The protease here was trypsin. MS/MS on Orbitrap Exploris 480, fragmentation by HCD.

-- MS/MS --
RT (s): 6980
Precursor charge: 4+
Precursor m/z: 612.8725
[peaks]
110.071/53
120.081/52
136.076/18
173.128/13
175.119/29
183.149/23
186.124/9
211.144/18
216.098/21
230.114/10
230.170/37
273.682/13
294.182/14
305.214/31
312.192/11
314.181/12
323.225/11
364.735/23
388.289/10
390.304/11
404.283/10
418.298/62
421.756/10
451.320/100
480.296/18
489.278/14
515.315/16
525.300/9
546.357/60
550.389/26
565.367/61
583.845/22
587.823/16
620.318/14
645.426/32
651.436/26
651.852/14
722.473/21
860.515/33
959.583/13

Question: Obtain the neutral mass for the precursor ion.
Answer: It is 2447.461 Da, since (m/z − 1.00728) × 4 gives that value.

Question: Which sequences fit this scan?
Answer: [TMTpro]-LQVTNVLSQPLTQATVK[TMTpro] 99%

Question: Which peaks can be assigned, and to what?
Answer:
294.182 internal-PLT-18
305.214 tag ion
312.192 internal-PLT
390.304 a1
418.298 b1
451.320 y1
546.357 b2
550.389 y2
645.426 b3
651.436 y3
722.473 y4
860.515 b5
959.583 b6

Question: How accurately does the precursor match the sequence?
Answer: A theoretical m/z of 612.8725 puts the error at 0.0 ppm.

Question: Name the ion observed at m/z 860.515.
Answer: For m/z 860.515, the assignment is b5: the first 5 residues (LQVTN), charge 1+.